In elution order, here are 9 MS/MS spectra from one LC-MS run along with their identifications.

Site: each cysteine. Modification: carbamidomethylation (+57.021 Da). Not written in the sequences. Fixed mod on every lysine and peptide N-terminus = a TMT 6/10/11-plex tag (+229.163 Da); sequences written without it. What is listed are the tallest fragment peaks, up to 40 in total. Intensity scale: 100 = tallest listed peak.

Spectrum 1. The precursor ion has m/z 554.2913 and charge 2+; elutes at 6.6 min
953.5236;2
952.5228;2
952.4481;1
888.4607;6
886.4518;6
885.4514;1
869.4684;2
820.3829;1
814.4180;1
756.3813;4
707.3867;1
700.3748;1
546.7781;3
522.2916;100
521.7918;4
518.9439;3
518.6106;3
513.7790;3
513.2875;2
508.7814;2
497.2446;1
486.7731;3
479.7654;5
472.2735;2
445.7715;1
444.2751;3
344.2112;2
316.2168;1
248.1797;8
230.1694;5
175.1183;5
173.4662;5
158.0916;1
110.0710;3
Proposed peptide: NQM[+15.9949]SNLR
Probability: 0.90
Molecular formula: C41[13C]4H79N14[15N]O15S; Theoretical neutral mass: 1106.5705 Da
Ions assigned: {"522.2916": "p-CH4SO^2", "230.1694": "whole tag", "175.1183": "y1", "756.3813": "b5-CH4SO", "444.2751": "a2", "472.2735": "b2", "344.2112": "b1", "869.4684": "b6-CH4SO", "316.2168": "a1", "700.3748": "y6-CH4SO", "820.3829": "b5", "158.0916": "y1-NH3"}

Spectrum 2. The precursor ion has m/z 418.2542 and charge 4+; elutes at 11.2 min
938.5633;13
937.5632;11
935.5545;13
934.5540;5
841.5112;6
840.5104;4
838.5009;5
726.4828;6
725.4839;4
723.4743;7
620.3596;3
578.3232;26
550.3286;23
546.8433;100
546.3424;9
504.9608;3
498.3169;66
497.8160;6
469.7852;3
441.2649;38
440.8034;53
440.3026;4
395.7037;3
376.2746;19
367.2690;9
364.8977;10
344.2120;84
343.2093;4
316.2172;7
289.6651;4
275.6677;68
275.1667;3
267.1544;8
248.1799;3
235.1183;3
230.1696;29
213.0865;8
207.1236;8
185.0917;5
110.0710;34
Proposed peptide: NPHPDFKK
Probability: 0.99
Molecular formula: C69[13C]12H127N16[15N]3O18; Theoretical neutral mass: 1668.9920 Da
Ions assigned: {"546.8433": "y5^2", "344.2120": "b1", "498.3169": "y4^2", "440.8034": "y3^2", "441.2649": "b2", "110.0710": "immonium H", "230.1696": "whole tag", "578.3232": "b3", "550.3286": "a3", "376.2746": "y1", "364.8977": "y5^3", "367.2690": "y2^2", "213.0865": "internal PD", "207.1236": "internal PH-CO", "316.2172": "a1", "185.0917": "internal PD-CO", "289.6651": "b3^2", "235.1183": "internal PH", "395.7037": "b5^2", "620.3596": "internal DFK"}

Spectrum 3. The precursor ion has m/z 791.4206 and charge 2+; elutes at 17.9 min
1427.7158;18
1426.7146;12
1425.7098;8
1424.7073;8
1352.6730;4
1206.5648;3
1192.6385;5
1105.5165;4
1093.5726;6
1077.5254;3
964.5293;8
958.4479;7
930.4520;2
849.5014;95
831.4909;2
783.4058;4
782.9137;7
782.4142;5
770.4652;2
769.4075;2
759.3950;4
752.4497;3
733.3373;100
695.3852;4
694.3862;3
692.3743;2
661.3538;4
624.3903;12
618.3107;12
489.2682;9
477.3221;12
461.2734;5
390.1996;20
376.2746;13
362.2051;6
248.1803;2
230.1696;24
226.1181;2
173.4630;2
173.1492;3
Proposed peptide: CVEDPQFTK
Probability: 0.99
Molecular formula: C64[13C]8H114N14[15N]2O21S; Theoretical neutral mass: 1580.8274 Da
Ions assigned: {"733.3373": "b4", "849.5014": "y5", "230.1696": "whole tag", "390.1996": "b1", "376.2746": "y1", "477.3221": "y2", "618.3107": "b3", "624.3903": "y3", "489.2682": "b2", "964.5293": "y6", "782.9137": "p-NH3^2", "958.4479": "b6", "362.2051": "a1", "1093.5726": "y7", "461.2734": "a2", "782.4142": "p-H2O^2", "1192.6385": "y8", "1105.5165": "b7", "752.4497": "y4", "1206.5648": "b8", "1077.5254": "a7", "930.4520": "a6", "831.4909": "y5-H2O", "226.1181": "internal PQ"}

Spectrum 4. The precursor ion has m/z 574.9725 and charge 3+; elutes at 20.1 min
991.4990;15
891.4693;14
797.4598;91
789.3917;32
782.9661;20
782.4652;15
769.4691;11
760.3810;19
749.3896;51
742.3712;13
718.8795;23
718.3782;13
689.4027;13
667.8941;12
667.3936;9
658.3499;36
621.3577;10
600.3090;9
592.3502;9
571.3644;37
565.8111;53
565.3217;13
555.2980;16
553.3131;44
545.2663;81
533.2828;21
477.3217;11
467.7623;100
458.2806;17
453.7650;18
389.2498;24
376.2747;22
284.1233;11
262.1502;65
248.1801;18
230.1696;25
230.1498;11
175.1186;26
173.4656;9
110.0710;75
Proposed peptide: VELPEHMIPADSR
Probability: 0.99
Molecular formula: C72[13C]4H124N19[15N]O23S; Theoretical neutral mass: 1721.8973 Da
Ions assigned: {"467.7623": "b6^2", "797.4598": "b5", "545.2663": "y5", "110.0710": "immonium H", "262.1502": "y2", "571.3644": "b3", "658.3499": "y6", "789.3917": "y7", "175.1186": "y1", "230.1696": "whole tag", "533.2828": "b7^2", "458.2806": "b2", "769.4691": "a5", "284.1233": "internal PAD"}

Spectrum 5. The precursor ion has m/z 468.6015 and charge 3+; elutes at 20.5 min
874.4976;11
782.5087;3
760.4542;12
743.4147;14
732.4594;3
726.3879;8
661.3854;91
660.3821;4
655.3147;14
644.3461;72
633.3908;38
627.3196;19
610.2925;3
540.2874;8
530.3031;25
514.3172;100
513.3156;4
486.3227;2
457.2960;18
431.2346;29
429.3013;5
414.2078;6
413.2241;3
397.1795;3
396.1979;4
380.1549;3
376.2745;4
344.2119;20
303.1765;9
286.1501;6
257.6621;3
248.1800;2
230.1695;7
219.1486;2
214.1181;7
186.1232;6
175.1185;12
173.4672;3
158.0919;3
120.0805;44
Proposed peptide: NLGFVNVQQR
Probability: 0.99
Molecular formula: C59[13C]4H103N18[15N]O17; Theoretical neutral mass: 1402.7884 Da
Ions assigned: {"514.3172": "b3", "661.3854": "b4", "644.3461": "y5", "120.0805": "immonium F", "633.3908": "a4", "431.2346": "y3", "530.3031": "y4", "344.2119": "b1", "627.3196": "y5-NH3", "457.2960": "b2", "743.4147": "y6", "175.1185": "y1", "760.4542": "b5", "874.4976": "b6", "303.1765": "y2", "726.3879": "y6-NH3", "230.1695": "whole tag", "214.1181": "internal VN", "414.2078": "y3-NH3", "286.1501": "y2-NH3", "186.1232": "internal VN-CO", "429.3013": "a2", "413.2241": "y3-H2O", "158.0919": "y1-NH3", "732.4594": "a5", "486.3227": "a3"}

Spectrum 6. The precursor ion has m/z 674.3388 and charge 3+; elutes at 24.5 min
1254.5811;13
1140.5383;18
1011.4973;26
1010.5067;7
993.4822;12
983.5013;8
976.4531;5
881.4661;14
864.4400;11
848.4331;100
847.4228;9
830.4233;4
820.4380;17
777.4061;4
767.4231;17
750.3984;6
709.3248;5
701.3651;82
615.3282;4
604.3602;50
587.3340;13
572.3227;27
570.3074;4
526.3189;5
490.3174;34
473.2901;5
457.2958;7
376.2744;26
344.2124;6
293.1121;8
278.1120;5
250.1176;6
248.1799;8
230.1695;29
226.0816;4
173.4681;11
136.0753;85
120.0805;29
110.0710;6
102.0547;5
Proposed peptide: NIDEFYENYNNK
Probability: 0.99
Molecular formula: C85[13C]8H135N19[15N]2O29; Theoretical neutral mass: 2019.9944 Da
Ions assigned: {"848.4331": "b5", "136.0753": "immonium Y", "701.3651": "b4", "604.3602": "y3", "490.3174": "y2", "120.0805": "immonium F", "230.1695": "whole tag", "572.3227": "b3", "376.2744": "y1", "1011.4973": "b6", "1140.5383": "b7", "820.4380": "a5", "767.4231": "y4", "881.4661": "y5", "1254.5811": "b8", "587.3340": "y3-NH3", "993.4822": "b6-H2O", "864.4400": "y5-NH3", "293.1121": "internal YE", "983.5013": "a6", "1010.5067": "y6", "457.2958": "b2", "250.1176": "internal NY-CO", "344.2124": "b1", "750.3984": "y4-NH3", "102.0547": "immonium E", "473.2901": "y2-NH3", "278.1120": "internal NY", "830.4233": "b5-H2O"}

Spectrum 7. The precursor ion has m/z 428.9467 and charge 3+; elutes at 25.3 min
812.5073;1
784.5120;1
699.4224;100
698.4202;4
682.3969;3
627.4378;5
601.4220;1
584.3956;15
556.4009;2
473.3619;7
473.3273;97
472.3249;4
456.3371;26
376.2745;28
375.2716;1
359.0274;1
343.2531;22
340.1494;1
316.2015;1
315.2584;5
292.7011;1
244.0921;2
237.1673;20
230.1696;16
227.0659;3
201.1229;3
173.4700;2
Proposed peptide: LLQDIPK
Probability: 0.99
Molecular formula: C54[13C]8H107N11[15N]2O15; Theoretical neutral mass: 1283.8219 Da
Ions assigned: {"699.4224": "b4", "473.3273": "y2", "376.2745": "y1", "456.3371": "b2", "343.2531": "b1", "237.1673": "y2^2", "230.1696": "whole tag", "584.3956": "b3", "315.2584": "a1", "682.3969": "b4-NH3", "244.0921": "internal QD", "556.4009": "a3", "812.5073": "b5", "784.5120": "a5"}

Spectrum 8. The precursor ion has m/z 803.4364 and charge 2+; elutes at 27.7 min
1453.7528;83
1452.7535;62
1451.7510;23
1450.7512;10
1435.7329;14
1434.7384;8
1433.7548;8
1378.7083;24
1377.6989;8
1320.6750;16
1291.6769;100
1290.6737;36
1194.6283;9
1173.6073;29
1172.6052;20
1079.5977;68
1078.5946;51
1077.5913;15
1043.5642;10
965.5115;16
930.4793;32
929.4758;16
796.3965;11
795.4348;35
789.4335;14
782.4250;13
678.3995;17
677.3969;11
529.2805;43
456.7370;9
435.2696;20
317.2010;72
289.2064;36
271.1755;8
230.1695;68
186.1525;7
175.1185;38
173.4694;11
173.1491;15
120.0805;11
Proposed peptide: SPDLGTEIEFIR
Probability: 0.90
Molecular formula: C69[13C]4H117N16[15N]O23; Theoretical neutral mass: 1604.8613 Da
Ions assigned: {"317.2010": "b1", "230.1695": "whole tag", "529.2805": "b3", "175.1185": "y1", "289.2064": "a1", "435.2696": "y3", "929.4758": "b7", "1077.5913": "y9", "782.4250": "b6-H2O", "677.3969": "y5", "120.0805": "immonium F", "271.1755": "y2-NH3"}

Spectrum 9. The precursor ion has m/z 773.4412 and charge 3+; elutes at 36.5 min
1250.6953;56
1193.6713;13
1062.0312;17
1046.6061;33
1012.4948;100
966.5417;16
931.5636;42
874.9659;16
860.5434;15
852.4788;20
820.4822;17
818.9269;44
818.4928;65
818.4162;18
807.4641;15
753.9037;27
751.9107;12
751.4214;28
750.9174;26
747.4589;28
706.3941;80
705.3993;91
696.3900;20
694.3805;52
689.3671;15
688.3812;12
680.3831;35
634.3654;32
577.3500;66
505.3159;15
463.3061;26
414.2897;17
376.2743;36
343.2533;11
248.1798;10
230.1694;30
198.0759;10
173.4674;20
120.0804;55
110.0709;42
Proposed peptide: IGAYILGEFGHLIAEEK
Probability: 0.98
Molecular formula: C103[13C]8H174N22[15N]2O29; Theoretical neutral mass: 2317.3088 Da
Ions assigned: {"705.3993": "y4", "1250.6953": "b10", "120.0804": "immonium F", "694.3805": "b11^2", "931.5636": "y6", "110.0709": "immonium H", "376.2743": "y1", "1046.6061": "b8", "230.1694": "whole tag", "747.4589": "b5", "751.4214": "b12^2 M+1", "750.9174": "b12^2", "860.5434": "b6", "807.4641": "b13^2", "505.3159": "y2", "1193.6713": "b9", "343.2533": "b1"}

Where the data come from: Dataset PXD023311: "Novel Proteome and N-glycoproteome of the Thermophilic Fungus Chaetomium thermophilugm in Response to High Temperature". The specimen is from Thermochaetoides thermophila. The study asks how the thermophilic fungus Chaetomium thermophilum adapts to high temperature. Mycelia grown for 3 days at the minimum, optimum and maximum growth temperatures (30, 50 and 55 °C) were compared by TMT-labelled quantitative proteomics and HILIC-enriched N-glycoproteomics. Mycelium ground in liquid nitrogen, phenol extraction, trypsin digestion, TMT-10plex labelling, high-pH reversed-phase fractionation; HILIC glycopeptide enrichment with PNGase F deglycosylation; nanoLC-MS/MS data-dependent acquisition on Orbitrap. Recorded for this sample: strain: CGMCC 3.17990; material: mycelium; medium: CCM medium; time: 3 days growth; temperature: 30, 50 and 55 °C mixed in one TMT set; fraction: 12. Cleavage enzyme: trypsin. Mass spectrometer Q Exactive Plus, fragmentation HCD.